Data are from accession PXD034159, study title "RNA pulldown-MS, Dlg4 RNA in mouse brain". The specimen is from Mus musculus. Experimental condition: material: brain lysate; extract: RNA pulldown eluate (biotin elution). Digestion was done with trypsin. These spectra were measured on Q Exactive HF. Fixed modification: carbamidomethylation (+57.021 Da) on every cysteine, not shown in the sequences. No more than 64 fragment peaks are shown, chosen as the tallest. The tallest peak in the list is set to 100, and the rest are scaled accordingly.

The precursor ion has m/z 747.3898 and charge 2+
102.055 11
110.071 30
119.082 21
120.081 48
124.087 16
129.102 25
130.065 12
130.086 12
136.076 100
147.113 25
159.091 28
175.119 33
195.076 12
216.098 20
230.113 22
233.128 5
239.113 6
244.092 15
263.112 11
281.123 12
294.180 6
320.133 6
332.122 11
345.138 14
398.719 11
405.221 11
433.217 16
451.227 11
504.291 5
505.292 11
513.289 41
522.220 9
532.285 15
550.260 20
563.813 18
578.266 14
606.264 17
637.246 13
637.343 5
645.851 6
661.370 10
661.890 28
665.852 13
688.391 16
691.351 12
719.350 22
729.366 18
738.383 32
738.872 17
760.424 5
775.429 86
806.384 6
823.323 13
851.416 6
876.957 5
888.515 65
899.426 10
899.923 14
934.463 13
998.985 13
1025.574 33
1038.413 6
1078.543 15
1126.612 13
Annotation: 175.119 -> y1 +R, 688.391 -> y6, 775.429 -> y7 +S, 888.515 -> y8 +L, 1025.574 -> y9 +H, 513.289 -> y9^2, 1126.612 -> y10 +T, 563.813 -> y10^2, 637.343 -> y11^2 +F, 665.852 -> y12^2 +G, 606.264 -> b5, 719.350 -> b6 +L, 806.384 -> b7 +S, 504.291 -> y9-18^2, 578.266 -> a5, 691.351 -> a6, 738.383 -> prec-18^2, 738.872 -> prec-17^2, 239.113 -> TH internal, 102.055 -> Imm-E, 110.071 -> Imm-H, 120.081 -> Imm-F, 136.076 -> Imm-Y
What it could be:
1. YGFTHLSTGELLR: 0.99
Formula: C68H104N18O20
Error: -1.6 ppm
Cleavages seen: 8 of 12
Protein match: Adenylate kinase isoenzyme 5 (Ak5, Q920P5)
Residues: 400-412
Neutral mass: 1492.765 Da